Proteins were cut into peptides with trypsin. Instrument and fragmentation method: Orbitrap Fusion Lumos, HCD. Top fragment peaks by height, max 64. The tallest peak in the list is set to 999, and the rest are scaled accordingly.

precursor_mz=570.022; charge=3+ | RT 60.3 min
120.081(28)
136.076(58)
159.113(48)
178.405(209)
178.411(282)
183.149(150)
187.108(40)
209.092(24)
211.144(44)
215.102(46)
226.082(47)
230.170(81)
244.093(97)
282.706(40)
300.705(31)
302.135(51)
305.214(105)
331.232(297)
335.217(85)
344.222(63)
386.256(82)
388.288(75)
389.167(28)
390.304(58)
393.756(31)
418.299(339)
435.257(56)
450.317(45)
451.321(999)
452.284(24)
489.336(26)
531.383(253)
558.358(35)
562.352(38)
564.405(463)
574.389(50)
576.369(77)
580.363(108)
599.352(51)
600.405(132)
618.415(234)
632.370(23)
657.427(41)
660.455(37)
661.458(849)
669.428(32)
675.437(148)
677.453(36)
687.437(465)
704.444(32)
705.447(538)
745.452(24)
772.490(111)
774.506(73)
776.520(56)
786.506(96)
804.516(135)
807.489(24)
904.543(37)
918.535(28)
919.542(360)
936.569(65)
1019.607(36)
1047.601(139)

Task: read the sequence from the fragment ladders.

The neutral mass is 1707.044 Da for the 3+ precursor at m/z 570.022.

Beginning at water plus a proton (19.018), read the y ions from the C-terminus:
y1 451.321: +432.303 = K(+304.21)
y2 564.405: +113.084 = L/I
y3 661.458: +97.053 = P
y5 904.543: +243.085 = a gap consistent with D + Q, or E + N, or G + W
Whole peptide (MH+) minus the last y ion: 803.51 = residues not identified by this step

Beginning at a proton (1.007), read the b ions from the N-terminus:
b1 418.299: +417.292 = L/I with the terminal +304.21
b2 531.383: +113.084 = L/I
b3 618.415: +87.032 = S
b4 705.447: +87.032 = S
b5 804.516: +99.069 = V
b6 919.542: +115.026 = D
b7 1047.601: +128.059 = Q
Difference between MH+ less water and the last b ion: 642.44 = residues not identified by this step

This spectrum was matched to [TMTpro]-LLSSVDQPLK[TMTpro], which has a computed mass of 1707.043 Da. Telling L from I takes more than these masses.

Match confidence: 99%
Peak labels:
mz,ion
159.113,internal-SV-CO
183.149,internal-PL-CO
187.108,internal-SV
211.144,internal-PL
215.102,internal-VD
244.093,internal-DQ
282.706,y(2)²⁺
302.135,internal-SVD
305.214,tag ion
331.232,y(3)²⁺
389.167,internal-SSVD
390.304,a(1)
418.299,b(1)
451.321,y(1)
531.383,b(2)
564.405,y(2)
600.405,b(3)-H2O
618.415,b(3)
661.458,y(3)
677.453,a(4)
687.437,b(4)-H2O
705.447,b(4)
772.490,y(4)-NH3
776.520,a(5)
786.506,b(5)-H2O
804.516,b(5)
904.543,y(5)
919.542,b(6)
1019.607,a(7)
1047.601,b(7)